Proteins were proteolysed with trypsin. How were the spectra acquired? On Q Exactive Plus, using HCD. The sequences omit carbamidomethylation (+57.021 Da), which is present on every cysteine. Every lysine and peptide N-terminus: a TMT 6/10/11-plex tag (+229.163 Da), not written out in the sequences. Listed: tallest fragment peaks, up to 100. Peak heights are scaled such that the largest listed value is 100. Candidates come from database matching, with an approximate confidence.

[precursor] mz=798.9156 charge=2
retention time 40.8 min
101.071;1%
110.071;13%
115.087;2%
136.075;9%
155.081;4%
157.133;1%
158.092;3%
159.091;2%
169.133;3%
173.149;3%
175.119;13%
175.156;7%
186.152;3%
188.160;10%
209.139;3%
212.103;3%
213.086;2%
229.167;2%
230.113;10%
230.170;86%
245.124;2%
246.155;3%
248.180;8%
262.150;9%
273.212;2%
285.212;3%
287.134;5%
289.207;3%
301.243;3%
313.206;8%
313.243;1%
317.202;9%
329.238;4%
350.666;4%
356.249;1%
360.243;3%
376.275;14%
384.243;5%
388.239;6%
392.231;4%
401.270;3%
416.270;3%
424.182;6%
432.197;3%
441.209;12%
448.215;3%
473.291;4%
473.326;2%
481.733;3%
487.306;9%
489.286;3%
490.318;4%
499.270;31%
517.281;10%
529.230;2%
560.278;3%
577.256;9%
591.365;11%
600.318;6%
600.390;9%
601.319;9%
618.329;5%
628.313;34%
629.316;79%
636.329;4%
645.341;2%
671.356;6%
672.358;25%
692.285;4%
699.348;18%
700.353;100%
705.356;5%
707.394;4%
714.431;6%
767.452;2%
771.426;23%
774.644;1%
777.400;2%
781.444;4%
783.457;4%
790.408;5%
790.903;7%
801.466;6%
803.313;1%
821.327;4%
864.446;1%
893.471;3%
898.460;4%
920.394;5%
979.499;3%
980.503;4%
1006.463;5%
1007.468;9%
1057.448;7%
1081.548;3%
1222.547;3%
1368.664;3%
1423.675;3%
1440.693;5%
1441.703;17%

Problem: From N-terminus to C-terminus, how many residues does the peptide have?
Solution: 10 amino acid residues.

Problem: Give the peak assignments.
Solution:
230.170 → cleaved tag
499.270 → b3-H2O
376.275 → y1
591.365 → y3
517.281 → b3
317.202 → b1
790.903 → p-NH3^2 M+1
600.318 → b4-H2O
388.239 → b2
790.408 → p-NH3^2
705.356 → b5
618.329 → b4
1006.463 → b7
473.291 → y2-NH3
490.318 → y2
489.286 → a3
289.207 → a1
360.243 → a2
979.499 → y6
159.091 → immonium W

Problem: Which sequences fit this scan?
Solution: SAETSWDTNK (confidence 0.99)

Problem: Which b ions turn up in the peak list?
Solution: b1, b2, b3, b4, b5 and b7.

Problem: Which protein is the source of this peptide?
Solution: Keratin 10 (Krt10, A0A1B0GSR7), residues 57 to 66.